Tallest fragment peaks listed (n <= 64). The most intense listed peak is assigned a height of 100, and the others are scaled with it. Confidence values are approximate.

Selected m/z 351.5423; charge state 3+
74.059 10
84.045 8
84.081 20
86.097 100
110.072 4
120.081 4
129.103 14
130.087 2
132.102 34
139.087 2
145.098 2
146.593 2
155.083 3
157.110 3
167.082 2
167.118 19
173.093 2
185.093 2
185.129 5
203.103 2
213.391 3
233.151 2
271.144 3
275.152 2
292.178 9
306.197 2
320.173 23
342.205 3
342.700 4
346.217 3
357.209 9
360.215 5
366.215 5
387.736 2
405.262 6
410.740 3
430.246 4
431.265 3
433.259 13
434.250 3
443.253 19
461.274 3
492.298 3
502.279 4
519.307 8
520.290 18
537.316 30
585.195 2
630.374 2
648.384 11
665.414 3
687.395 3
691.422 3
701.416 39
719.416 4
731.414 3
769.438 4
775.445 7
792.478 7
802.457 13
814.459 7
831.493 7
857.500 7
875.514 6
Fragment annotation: [(132.102, "y1 +L"), (233.151, "y2 +T"), (320.173, "b2 +RY"), (433.259, "b3 +L"), (520.290, "b4 +S"), (648.384, "b5 +K"), (719.416, "b6 +A"), (360.215, "b6^2+"), (410.740, "b7^2+ +T"), (502.279, "b4-H2O"), (630.374, "b5-H2O"), (701.416, "b6-H2O"), (802.457, "b7-H2O"), (292.178, "a2"), (405.262, "a3"), (492.298, "a4"), (145.098, "int(AT-CO)"), (155.083, "int(AT-H2O)"), (173.093, "int(AT)"), (185.093, "int(TT-H2O)"), (203.103, "int(TT)"), (74.059, "immonium T"), (84.081, "immonium K-NH3"), (86.097, "immonium L/I")]
Assignment: RYLSKATTL - near certain
Modifications: none; Chemical formula: C47H81N13O14; Theoretical neutral mass: 1051.6026 Da; Error: +2.3 ppm; Share of listed intensity explained: 59%; Bond coverage: 7 of 8; Organism: Homo sapiens; Precursor neutral mass: 1051.605 Da

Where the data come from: Organism of origin: Homo sapiens. Sample conditions: extract: MHC class I immunoprecipitated peptides. The workflow contained no protease digestion step. The instrument used was orbitrap.